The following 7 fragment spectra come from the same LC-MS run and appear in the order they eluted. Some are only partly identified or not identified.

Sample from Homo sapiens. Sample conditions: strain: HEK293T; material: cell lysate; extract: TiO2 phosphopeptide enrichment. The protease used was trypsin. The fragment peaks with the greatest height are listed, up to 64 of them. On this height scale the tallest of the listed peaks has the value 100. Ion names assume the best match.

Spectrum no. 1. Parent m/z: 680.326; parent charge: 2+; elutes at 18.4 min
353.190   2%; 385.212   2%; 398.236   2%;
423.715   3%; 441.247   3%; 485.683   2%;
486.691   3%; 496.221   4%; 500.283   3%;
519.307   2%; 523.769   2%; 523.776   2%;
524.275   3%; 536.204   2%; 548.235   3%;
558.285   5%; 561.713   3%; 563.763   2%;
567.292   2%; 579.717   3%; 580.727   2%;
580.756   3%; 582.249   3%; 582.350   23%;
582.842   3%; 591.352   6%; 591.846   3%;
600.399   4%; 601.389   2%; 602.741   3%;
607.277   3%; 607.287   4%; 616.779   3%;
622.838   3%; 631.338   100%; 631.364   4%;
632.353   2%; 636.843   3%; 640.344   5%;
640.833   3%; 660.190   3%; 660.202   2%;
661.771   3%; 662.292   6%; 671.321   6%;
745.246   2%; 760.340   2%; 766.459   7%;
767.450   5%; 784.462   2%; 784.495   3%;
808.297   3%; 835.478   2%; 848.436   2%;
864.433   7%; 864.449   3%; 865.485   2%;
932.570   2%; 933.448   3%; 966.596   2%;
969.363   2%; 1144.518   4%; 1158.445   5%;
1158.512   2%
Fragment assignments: 864.433 is y7; 1144.518 is y9 +LS[Phospho]; 496.221 is b4; 607.277 is b10^2; 766.459 is y7-H3PO4; 423.715 is y7-H2O^2; 933.448 is y8-H3PO4; 523.776 is y9-H3PO4^2; 563.763 is y9-H2O^2; 398.236 is b4-H3PO4; 662.292 is b6-H3PO4; 558.285 is b10-H3PO4^2; 631.338 is p-H3PO4^2; 671.321 is p-H2O^2
Best hit: SKLS[Phospho]PS[Phospho]PSLRK
Conf.: good
Alternatives: SKLS[Phospho]PSPS[Phospho]LRK (speculative)
Protein: Zinc finger CCCH domain-containing protein 13 (ZC3H13, Q5T200)
Position in protein: 204-214
Neutral mass: 1358.637 Da

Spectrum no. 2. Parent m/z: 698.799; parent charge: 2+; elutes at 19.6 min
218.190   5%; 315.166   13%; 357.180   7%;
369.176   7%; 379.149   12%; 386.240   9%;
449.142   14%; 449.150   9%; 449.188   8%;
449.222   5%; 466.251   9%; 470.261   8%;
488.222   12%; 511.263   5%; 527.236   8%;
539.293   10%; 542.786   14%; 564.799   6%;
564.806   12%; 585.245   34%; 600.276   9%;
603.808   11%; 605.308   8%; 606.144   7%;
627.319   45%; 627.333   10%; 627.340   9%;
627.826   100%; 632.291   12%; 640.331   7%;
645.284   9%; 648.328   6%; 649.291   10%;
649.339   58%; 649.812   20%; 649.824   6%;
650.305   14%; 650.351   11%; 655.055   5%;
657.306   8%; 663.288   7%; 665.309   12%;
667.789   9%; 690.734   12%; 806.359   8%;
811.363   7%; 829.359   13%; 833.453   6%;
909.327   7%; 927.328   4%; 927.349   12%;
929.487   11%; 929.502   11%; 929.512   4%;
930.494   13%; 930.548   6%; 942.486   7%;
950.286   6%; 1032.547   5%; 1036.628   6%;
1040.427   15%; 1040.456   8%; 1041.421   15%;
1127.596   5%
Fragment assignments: 663.288 is y5; 927.349 is y7 +S[Phospho]P; 1040.427 is y8 +L; 357.180 is b3 +VEQ; 470.261 is b4 +L; 829.359 is y7-H3PO4; 909.327 is y7-H2O; 600.276 is y10-H3PO4^2; 649.812 is p-H3PO4^2
Best hit: VEQLS[Phospho]PEEEEK
Conf.: good
Protein: Protein c-Fos (FOS, P01100)
Position in protein: 129-139
Neutral mass: 1395.583 Da

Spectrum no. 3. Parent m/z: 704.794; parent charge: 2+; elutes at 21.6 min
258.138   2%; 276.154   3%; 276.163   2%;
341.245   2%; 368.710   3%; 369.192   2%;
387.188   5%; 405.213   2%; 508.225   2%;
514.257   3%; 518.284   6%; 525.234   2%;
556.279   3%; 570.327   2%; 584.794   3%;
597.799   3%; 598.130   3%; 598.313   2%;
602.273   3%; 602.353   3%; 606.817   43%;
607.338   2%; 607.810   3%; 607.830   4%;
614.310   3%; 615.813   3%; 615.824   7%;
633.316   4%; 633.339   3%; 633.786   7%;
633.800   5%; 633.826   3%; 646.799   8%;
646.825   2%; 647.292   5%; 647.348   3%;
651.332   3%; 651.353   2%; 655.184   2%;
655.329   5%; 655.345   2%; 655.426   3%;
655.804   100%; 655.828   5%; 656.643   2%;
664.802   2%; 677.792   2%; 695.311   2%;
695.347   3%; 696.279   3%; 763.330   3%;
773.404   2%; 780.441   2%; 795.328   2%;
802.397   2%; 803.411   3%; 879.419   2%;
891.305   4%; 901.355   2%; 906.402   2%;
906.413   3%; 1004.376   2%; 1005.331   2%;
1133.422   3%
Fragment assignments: 276.154 is y2 +EK; 518.284 is y4 +IE; 633.316 is y5 +D; 901.355 is y7 +TS[Phospho]; 508.225 is b4; 891.305 is b7 +TS[Phospho]D; 1004.376 is b8 +I; 1133.422 is b9 +E; 387.188 is y3-H2O; 906.413 is b8-H3PO4; 655.804 is p-H3PO4^2; 696.279 is p-NH3^2
Best hit: RLAS[Phospho]TS[Phospho]DIEEK
Conf.: fair
Alternatives: RLAS[Phospho]T[Phospho]SDIEEK (speculative)
Protein: Protein phosphatase 1 regulatory subunit 12A (PPP1R12A, O14974)
Position in protein: 504-514
Neutral mass: 1407.573 Da

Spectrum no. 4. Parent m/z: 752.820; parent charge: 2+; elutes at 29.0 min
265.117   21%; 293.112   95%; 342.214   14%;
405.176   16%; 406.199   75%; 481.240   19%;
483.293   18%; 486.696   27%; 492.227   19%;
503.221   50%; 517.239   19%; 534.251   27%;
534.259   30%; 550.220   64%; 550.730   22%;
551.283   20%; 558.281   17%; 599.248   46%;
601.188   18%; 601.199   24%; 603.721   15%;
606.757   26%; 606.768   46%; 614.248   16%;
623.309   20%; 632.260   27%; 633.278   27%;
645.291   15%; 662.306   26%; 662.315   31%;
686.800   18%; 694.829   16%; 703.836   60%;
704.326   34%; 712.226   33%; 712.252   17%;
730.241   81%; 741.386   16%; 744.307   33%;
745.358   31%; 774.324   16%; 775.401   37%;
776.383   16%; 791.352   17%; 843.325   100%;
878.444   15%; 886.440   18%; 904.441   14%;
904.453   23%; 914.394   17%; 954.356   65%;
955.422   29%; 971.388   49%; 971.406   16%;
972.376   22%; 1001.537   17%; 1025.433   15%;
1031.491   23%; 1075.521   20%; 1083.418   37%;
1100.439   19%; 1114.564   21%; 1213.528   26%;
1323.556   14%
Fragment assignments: 601.199 is y5; 730.241 is y6 +E; 843.325 is y7 +L; 971.388 is y8 +Q; 550.220 is y9^2 +Q; 606.768 is y10^2 +L; 293.112 is b2 +YE; 406.199 is b3 +L; 534.259 is b4 +Q; 662.315 is b5 +Q; 775.401 is b6 +L; 904.441 is b7 +E; 503.221 is y5-H3PO4; 632.260 is y6-H3PO4; 712.226 is y6-H2O; 954.356 is y8-NH3; 1323.556 is y11-H2O; 645.291 is b5-NH3; 886.440 is b7-H2O; 265.117 is a2; 703.836 is p-H3PO4^2; 744.307 is p-NH3^2; 483.293 is int LQQL
Best hit: YELQQLEGS[Phospho]SDR
Conf.: tentative
Alternatives: YELQQLEGSS[Phospho]DR (tentative)
Protein: DNA repair protein RAD50 (RAD50, Q92878)
Position in protein: 462-473
Neutral mass: 1503.625 Da

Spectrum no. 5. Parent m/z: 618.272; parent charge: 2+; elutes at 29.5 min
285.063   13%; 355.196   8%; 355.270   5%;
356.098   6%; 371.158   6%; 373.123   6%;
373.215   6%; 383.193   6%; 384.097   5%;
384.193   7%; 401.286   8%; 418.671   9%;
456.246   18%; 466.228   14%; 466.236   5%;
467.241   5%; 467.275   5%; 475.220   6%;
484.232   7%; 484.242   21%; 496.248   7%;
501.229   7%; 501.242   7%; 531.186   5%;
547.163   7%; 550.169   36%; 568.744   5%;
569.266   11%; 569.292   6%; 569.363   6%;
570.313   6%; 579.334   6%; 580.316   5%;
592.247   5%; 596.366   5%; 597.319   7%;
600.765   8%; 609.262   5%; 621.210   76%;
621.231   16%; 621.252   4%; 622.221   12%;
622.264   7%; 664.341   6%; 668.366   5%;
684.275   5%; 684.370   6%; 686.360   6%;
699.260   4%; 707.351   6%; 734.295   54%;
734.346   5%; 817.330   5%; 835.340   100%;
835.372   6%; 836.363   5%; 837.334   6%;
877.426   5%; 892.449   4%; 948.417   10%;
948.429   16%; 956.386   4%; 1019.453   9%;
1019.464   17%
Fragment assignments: 550.169 is y3 +C[Carbamidomethyl]Y[Phospho]K; 621.210 is y4 +A; 734.295 is y5 +L; 835.340 is y6 +T; 948.429 is y7 +L; 1019.464 is y8 +A; 686.360 is b7; 817.330 is y6-H2O; 501.229 is y8-H2O^2; 383.193 is b4-H2O; 484.242 is b5-H2O; 597.319 is b6-H2O; 668.366 is b7-H2O; 569.292 is p-H3PO4^2; 609.262 is p-H2O^2
Best hit: ESALTLAC[Carbamidomethyl]Y[Phospho]K
Conf.: firm
Neutral mass: 1234.529 Da

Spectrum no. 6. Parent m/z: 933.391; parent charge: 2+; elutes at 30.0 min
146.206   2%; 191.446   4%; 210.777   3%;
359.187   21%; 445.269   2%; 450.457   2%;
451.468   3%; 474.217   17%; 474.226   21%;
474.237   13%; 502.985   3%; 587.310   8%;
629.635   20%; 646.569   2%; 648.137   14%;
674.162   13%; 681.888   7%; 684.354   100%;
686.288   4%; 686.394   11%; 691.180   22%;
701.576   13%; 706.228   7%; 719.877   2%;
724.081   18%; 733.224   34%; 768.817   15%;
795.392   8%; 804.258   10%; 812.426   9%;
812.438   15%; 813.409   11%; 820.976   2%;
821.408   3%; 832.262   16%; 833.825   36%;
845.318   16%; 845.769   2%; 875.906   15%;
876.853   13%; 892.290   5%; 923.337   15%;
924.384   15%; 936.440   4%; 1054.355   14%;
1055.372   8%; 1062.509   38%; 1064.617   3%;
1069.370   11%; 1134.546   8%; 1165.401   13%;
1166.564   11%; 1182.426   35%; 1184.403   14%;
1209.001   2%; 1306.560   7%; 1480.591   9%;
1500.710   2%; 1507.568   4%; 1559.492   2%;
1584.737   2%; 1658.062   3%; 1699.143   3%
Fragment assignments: 359.187 is y3 +PDK; 474.217 is y4 +D; 587.310 is y5 +L; 684.354 is y6 +P; 812.426 is y7 +Q; 1062.509 is y9 +SY; 876.853 is y14^2; 733.224 is b5; 804.258 is b6 +A; 1054.355 is b8 +SY; 1182.426 is b9 +Q; 1507.568 is b12 +PLD; 795.392 is y7-NH3; 1165.401 is b9-NH3; 924.384 is p-H2O^2
Best hit: ISC[Carbamidomethyl]Y[Phospho]EASYQPLDPDK
Conf.: firm
Protein: 6-phosphofructo-2-kinase/fructose-2,6-bisphosphatase 3 (PFKFB3, Q16875)
Position in protein: 191-205
Neutral mass: 1864.767 Da

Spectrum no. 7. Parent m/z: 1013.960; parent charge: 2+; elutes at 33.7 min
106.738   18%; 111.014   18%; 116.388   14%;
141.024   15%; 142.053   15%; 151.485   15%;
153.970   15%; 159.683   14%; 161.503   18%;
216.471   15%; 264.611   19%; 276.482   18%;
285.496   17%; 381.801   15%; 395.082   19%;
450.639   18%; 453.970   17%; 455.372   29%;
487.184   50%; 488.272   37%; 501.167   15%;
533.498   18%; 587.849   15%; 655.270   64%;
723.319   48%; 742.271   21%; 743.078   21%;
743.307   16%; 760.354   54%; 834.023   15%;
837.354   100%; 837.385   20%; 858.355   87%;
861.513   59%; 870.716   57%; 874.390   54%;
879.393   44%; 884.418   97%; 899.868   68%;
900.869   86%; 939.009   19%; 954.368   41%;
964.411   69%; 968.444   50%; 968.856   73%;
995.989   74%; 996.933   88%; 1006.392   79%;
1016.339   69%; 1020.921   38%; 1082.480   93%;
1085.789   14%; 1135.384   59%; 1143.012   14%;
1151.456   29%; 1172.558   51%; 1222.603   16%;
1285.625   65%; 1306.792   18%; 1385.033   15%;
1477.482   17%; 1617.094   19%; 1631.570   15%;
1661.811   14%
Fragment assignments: 742.271 is y6; 968.444 is y8 +IL; 1082.480 is y9 +N; 900.869 is y16^2; 874.390 is b8; 1172.558 is b11 +ANI; 1285.625 is b12 +L; 837.354 is y7-H2O
Best hit: LLSSNEDDANILS[Phospho]SPTDR
Conf.: tentative
Alternatives: LLSSNEDDANILSS[Phospho]PTDR (speculative); LLSSNEDDANILSSPT[Phospho]DR (speculative)
Protein: Mediator of RNA polymerase II transcription subunit 24 (MED24, O75448)
Position in protein: 860-877
Neutral mass: 2025.905 Da